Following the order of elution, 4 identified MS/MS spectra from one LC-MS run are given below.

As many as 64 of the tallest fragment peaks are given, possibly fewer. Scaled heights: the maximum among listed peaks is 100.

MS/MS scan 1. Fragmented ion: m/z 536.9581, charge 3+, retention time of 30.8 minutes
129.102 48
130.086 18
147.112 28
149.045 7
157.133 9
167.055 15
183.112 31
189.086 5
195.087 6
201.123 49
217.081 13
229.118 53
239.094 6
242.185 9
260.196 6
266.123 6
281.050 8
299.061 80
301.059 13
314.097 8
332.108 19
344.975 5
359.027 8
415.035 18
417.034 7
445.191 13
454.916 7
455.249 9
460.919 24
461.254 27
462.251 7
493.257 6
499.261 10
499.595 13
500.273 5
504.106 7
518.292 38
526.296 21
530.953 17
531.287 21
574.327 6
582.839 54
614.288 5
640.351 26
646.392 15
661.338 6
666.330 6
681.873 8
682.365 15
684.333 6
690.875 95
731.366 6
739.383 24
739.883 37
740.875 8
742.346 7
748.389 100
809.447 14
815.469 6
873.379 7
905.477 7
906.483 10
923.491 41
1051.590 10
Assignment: LDTDLKNYKGNSIK
Match confidence: 99%
Not ruled out: none close
Modified residues: none
Intensity explained: 74%
From protein: COP9 signalosome complex subunit 1 (GPS1, Q13098)
Measured neutral mass: 1607.852 Da
Residues whose order the peaks leave open: G10-S12
Identified fragments:
y1-H2O: 129.102
y1-NH3: 130.086
y1: 147.112
internal DT-CO: 189.086
a2: 201.123
internal DT: 217.081
b2: 229.118
y2-H2O: 242.185
y2: 260.196
internal DTD-H2O: 314.097
internal DTD: 332.108
b4: 445.191
y12³⁺: 460.919
y12³⁺ 13C: 461.254
y8²⁺: 462.251
y13³⁺: 499.261
y13³⁺ 13C: 499.595
y5: 518.292
y9²⁺: 526.296
prec-H2O³⁺: 530.953
prec-H2O³⁺ 13C: 531.287
y10-NH3²⁺: 574.327
y10²⁺: 582.839
y11²⁺: 640.351
y6: 646.392
b12-H2O²⁺: 666.330
y12-H2O²⁺: 681.873
y12-NH3²⁺: 682.365
y12²⁺: 690.875
y13-H2O²⁺: 739.383
y13-NH3²⁺: 739.883
y13²⁺: 748.389
y7: 809.447
y8-H2O: 905.477
y8: 923.491
y9: 1051.590

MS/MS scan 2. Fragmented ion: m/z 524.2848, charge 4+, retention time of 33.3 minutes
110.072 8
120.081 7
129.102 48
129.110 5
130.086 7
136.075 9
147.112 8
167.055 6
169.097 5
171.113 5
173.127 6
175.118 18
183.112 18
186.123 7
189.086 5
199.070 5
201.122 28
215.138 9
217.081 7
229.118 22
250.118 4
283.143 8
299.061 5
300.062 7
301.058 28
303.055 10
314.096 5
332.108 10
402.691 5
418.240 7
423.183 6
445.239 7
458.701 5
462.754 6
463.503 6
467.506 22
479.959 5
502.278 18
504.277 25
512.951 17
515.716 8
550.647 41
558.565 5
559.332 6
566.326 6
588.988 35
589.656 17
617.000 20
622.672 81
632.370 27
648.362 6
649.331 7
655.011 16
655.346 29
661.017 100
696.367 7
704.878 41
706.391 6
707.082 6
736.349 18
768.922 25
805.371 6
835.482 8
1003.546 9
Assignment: LDTDLKNYKGNSIKESIR
Match confidence: 99%
Not ruled out: none close
Modified residues: none
Intensity explained: 56%
From protein: COP9 signalosome complex subunit 1 (GPS1, Q13098)
Measured neutral mass: 2093.110 Da
Residues whose order the peaks leave open: N7-Y8, G10-I13, E15-I17
Identified fragments:
immonium Y: 136.075
y1: 175.118
internal KG: 186.123
internal DT-CO: 189.086
internal DT-H2O: 199.070
a2: 201.122
internal DT: 217.081
b2: 229.118
internal DTD-H2O: 314.096
internal DTD: 332.108
y9²⁺: 502.278
y4: 504.277
y13³⁺: 512.951
y14³⁺: 550.647
y10²⁺: 566.326
y15³⁺: 588.988
y16³⁺: 622.672
y5: 632.370
y17³⁺: 661.017
y12-NH3²⁺: 696.367
y12²⁺: 704.878
y13²⁺: 768.922
y9: 1003.546

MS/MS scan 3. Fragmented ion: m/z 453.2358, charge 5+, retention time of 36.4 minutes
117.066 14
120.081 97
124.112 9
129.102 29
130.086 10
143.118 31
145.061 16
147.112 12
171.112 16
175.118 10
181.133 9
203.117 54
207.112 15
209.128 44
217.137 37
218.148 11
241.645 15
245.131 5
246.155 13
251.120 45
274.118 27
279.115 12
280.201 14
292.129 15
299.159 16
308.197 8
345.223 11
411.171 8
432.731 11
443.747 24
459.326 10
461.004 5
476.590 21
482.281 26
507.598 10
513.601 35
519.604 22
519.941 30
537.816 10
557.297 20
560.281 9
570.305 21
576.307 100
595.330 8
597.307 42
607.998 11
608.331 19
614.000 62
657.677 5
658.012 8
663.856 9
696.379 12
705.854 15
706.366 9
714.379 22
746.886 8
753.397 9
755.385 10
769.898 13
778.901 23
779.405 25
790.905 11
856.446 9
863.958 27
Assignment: GSFMLGLETHDRKSEDKLAK
Match confidence: 99%
Not ruled out: none close
Modified residues: none
Intensity explained: 61%
From protein: COP9 signalosome complex subunit 5 (COPS5, Q92905)
Measured neutral mass: 2261.143 Da
Residues whose order the peaks leave open: G1-S2, R12-D16, K17-L18
Identified fragments:
a2: 117.066
immonium F: 120.081
y1-H2O: 129.102
y1-NH3: 130.086
internal LG-CO: 143.118
b2: 145.061
y1: 147.112
internal LG: 171.112
internal ML-CO: 217.137
y2: 218.148
internal ML: 245.131
internal FM-CO: 251.120
b3-H2O: 274.118
internal FM: 279.115
b3: 292.129
y4: 459.326
y12³⁺: 476.590
y13³⁺: 519.604
y13³⁺ 13C: 519.941
y9²⁺: 537.816
y14³⁺: 557.297
y15³⁺: 576.307
y10²⁺: 595.330
y16³⁺: 614.000
y17³⁺: 657.677
y17³⁺ 13C: 658.012
y11²⁺: 663.856
b7: 706.366
y12²⁺: 714.379
y13-H2O²⁺: 769.898
y13²⁺: 778.901
y13²⁺ 13C: 779.405
y15²⁺: 863.958

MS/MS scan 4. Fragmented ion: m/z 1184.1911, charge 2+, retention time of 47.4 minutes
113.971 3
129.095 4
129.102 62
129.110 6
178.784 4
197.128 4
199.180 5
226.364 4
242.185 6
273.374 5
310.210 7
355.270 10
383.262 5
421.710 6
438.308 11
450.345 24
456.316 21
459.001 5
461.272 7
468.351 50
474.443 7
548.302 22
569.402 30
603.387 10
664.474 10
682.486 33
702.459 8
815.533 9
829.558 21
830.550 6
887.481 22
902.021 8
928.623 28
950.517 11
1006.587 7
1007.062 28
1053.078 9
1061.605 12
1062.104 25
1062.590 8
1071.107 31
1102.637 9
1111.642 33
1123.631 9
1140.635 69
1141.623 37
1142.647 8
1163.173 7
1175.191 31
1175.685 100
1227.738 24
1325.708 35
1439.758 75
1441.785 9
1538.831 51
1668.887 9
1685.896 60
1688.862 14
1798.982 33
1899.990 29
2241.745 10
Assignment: ILKLTLFVNGQPRPLESSQVK
Match confidence: 99%
Not ruled out: none close
Modified residues: none
Intensity explained: 76%
From protein: Protein TFG (TFG, Q92734)
Measured neutral mass: 2366.368 Da
Residues whose order the peaks leave open: G10-Q11, P12-R13, P14-E16, S18-Q19, V20-K21
Identified fragments:
y1-H2O: 129.102
a2: 199.180
internal LK: 242.185
b3: 355.270
b4-H2O: 450.345
internal LKLT: 456.316
y4: 461.272
b4: 468.351
y5: 548.302
b5: 569.402
b6-H2O: 664.474
b6: 682.486
b7: 829.558
y8: 887.481
b16-NH3²⁺: 902.021
b8: 928.623
y17²⁺: 950.517
y18²⁺: 1007.062
b19²⁺: 1061.605
y19-H2O²⁺: 1062.104
y19-NH3²⁺: 1062.590
y19²⁺: 1071.107
y10: 1140.635
prec-H2O²⁺: 1175.191
prec-NH3²⁺: 1175.685
b11: 1227.738
y12: 1325.708
y13: 1439.758
y14: 1538.831
y15: 1685.896
y16: 1798.982

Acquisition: Sample organism: Homo sapiens. Proteolytic enzyme: trypsin. The experiment used HCD for fragmentation.